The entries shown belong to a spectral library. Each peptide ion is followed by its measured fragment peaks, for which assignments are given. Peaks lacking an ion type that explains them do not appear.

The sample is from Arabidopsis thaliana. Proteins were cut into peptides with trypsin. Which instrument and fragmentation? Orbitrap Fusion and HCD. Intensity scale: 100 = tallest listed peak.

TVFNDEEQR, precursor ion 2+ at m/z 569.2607
101.072 [5] "imm(Q)"
120.082 [30] "imm(F)"
173.131 [100] "a2"
175.121 [6] "y1"
201.126 [28] "b2"
230.079 [4] "ND internal"
262.123 [5] "FN internal"
303.182 [10] "y2"
432.223 [4] "y3"
561.272 [14] "y4"
676.302 [16] "y5"
773.318 [5] "y6-NH3"
790.346 [30] "y6"
920.385 [6] "y7-NH3"
937.417 [93] "y7"
Estimated confidence: 99%

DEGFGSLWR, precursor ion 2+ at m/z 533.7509
84.045 [5] "imm(E-H2O)"
88.040 [5] "a1"
102.056 [6] "imm(E)"
120.082 [19] "imm(F)"
159.094 [4] "imm(W)"
175.122 [13] "y1"
177.105 [12] "GF-CO internal"
205.101 [4] "GF internal"
217.085 [69] "a2"
245.081 [49] "b2"
284.092 [5] "b3-H2O"
302.104 [35] "b3"
344.178 [8] "y2-NH3"
361.205 [11] "y2"
474.291 [10] "y3"
561.325 [15] "y4"
600.336 [4] "y5-H2O"
601.322 [2] "y5-NH3"
618.347 [99] "y5"
765.418 [26] "y6"
804.430 [3] "y7-H2O"
805.415 [3] "y7-NH3"
822.441 [100] "y7"
Estimated confidence: 99%

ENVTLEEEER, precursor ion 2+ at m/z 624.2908
102.054 [5] "a1"
173.127 [4] "VT-CO internal"
175.118 [11] "y1"
187.143 [5] "TL-CO internal"
201.122 [4] "VT internal"
215.138 [4] "TL internal"
216.097 [6] "a2"
226.081 [30] "b2-H2O"
227.064 [3] "b2-NH3"
244.092 [43] "b2"
304.161 [13] "y2"
315.164 [3] "a3"
325.150 [7] "b3-H2O"
343.160 [8] "b3"
426.198 [16] "b4-H2O"
427.184 [4] "b4-NH3"
433.202 [9] "y3"
562.246 [24] "y4"
673.278 [10] "y5-H2O"
691.288 [60] "y5"
804.372 [66] "y6"
887.412 [4] "y7-H2O"
905.419 [100] "y7"
1004.488 [26] "y8"
Estimated confidence: 99%

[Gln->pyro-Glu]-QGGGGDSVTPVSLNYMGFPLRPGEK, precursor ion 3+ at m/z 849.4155
169.133 [17] "PV-CO internal"
197.128 [16] "PV internal"
201.124 [17] "VT internal"
255.108 [21] "a4"
283.104 [39] "b4"
284.159 [17] "PVS internal"
287.098 [25] "GGGD internal"
312.130 [17] "a5"
340.125 [61] "b5"
430.233 [21] "y4"
437.142 [13] "b6-H2O"
455.153 [46] "b6"
524.175 [52] "b7-H2O"
542.185 [48] "b7"
586.333 [16] "y5"
623.238 [13] "b8-H2O"
724.287 [21] "b9-H2O"
742.302 [12] "b9"
796.467 [66] "y7"
804.917 [12] "y14(2+)"
894.474 [14] "y16-NH3(2+)"
902.971 [60] "y16(2+)"
903.479 [100] "y16(2+) iso1"
943.530 [13] "y8"
953.498 [47] "y17(2+)"
1000.558 [69] "y9"
1131.603 [41] "y10"
1294.651 [20] "y11"
1295.650 [24] "y11 iso1"
1408.718 [35] "y12"
1608.820 [27] "y14"
Estimated confidence: 99%